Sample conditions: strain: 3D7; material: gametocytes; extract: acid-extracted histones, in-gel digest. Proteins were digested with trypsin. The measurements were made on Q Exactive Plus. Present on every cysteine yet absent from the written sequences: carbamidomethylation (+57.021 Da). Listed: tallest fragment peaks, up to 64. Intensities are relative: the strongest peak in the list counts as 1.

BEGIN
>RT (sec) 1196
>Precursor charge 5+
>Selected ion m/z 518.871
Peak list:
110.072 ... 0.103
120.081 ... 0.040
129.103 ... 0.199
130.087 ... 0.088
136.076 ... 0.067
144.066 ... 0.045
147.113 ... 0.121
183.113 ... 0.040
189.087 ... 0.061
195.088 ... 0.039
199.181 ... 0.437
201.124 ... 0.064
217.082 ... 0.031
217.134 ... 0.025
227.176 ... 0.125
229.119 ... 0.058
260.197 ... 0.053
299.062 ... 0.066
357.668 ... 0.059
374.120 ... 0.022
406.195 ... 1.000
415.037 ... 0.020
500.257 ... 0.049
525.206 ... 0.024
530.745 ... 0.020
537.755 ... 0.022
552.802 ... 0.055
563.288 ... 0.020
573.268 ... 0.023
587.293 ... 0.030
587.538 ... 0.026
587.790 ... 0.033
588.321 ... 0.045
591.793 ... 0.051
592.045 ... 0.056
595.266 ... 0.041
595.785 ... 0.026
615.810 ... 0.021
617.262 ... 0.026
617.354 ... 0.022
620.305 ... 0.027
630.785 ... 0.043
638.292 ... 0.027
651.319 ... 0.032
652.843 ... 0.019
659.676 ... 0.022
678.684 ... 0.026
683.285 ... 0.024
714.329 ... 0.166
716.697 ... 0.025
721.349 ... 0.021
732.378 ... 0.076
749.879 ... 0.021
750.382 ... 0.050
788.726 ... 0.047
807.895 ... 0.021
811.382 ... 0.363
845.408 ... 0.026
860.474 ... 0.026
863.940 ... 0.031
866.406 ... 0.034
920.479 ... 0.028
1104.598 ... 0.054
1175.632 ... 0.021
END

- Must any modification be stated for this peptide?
  No modification to report.

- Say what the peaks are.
  y_1 +K 147.113; y_2 +L 260.197; y_5 +EEV 617.354; y_6 +D 732.378; y_7 +K 860.474; y_9 +PF 1104.598; y_9++ 552.802; y_10 +A 1175.632; y_10++ 588.321; y_11++ +E 652.843; y_13++ +GH 749.879; y_13+++ 500.257; y_15++ +LD 863.940; y_16++ +L 920.479; y_17+++ +H 659.676; y_18+++ +G 678.684; y_19+++ +N 716.697; y_20+++ +T 750.382; y_21+++ +D 788.726; b_2 +IL 227.176; y_1-H2O 129.103; y_1-NH3 130.087; a_2 199.181; DEE internal 374.120; imm(H) 110.072; imm(F) 120.081

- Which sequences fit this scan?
  1. ILDTNGHLLDGHEAPFKDEEVLK: 0.99